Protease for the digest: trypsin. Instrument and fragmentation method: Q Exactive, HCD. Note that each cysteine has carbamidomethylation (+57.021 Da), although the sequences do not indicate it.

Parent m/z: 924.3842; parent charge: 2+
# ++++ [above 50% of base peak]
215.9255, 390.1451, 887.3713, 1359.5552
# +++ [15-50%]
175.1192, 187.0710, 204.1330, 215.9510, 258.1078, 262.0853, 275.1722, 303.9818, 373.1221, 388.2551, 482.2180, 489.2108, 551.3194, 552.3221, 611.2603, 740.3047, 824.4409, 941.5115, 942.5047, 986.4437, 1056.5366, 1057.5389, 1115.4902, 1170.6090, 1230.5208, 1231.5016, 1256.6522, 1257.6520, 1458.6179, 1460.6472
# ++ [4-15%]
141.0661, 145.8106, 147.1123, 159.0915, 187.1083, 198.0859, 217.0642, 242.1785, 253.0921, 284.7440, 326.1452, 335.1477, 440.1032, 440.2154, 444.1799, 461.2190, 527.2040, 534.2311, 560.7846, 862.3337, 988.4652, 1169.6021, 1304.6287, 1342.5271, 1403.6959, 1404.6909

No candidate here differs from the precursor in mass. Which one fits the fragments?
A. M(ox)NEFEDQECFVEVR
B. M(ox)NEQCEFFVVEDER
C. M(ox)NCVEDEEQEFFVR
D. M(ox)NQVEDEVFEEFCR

Option D.

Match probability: 99%
Peak assignments: y1 = 175.12; b2-CH4SO = 198.09; b2 = 262.09; b3-CH4SO = 326.15; y2 = 335.15; b3-NH3 = 373.12; b3 = 390.15; a4 = 461.22; y3 = 482.22; b4 = 489.21; y4 = 611.26; y5 = 740.30; b7 = 862.33; y6 = 887.37; y7 = 986.44; y8 = 1115.49; y9 = 1230.52; y10-NH3 = 1342.53; y10 = 1359.56; y11 = 1458.62
Apparently also in the isolation window: GEADAM(ox)SLDGGYLYIAGK/2 at m/z 923.93, with y1 = 147.11; b2 = 187.07; y2 = 204.13; b3 = 258.11; y3 = 275.17; y4 = 388.26; y5 = 551.32; y9 = 941.51; y10 = 1056.54; y12 = 1256.65; y13 = 1403.70